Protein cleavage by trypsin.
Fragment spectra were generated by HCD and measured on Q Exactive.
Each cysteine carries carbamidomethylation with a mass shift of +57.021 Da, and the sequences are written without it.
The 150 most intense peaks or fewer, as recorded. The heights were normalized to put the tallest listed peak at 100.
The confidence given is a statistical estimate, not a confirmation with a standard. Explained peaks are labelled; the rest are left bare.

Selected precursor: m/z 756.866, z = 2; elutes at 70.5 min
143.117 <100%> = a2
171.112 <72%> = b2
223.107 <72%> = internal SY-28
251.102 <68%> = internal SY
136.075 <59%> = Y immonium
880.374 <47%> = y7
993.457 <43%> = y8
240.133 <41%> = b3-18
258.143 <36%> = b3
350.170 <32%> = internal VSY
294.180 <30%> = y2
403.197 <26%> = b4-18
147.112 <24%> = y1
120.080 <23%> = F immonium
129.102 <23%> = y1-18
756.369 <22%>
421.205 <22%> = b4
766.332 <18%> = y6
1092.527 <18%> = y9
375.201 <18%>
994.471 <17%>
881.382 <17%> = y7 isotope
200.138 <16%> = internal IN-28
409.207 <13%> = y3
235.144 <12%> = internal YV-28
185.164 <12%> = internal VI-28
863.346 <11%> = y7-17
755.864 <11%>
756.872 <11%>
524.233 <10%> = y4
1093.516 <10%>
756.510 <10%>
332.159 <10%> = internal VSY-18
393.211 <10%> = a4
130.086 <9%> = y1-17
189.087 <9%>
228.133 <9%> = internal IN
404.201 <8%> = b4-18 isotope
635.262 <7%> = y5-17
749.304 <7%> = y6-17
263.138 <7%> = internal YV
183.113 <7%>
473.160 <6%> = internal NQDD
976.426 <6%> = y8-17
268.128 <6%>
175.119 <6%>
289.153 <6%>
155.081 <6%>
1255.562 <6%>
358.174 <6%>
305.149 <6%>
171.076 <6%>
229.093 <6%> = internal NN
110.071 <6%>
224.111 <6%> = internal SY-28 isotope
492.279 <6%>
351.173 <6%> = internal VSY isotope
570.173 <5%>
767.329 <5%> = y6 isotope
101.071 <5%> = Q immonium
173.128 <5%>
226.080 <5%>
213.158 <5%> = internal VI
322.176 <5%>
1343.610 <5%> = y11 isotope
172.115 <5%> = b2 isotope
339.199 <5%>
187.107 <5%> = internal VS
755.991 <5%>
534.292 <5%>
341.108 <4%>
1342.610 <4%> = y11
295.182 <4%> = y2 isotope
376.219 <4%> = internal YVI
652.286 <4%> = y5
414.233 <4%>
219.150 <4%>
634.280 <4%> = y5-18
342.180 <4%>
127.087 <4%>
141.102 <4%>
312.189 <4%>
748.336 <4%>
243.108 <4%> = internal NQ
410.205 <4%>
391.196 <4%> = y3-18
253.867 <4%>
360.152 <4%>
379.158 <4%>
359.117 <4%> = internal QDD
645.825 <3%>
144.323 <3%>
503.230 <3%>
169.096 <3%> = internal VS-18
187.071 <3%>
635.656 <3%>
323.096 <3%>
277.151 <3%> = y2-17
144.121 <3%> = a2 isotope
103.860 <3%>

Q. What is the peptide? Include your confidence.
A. {"AVSYVINNQDDFK": 0.99}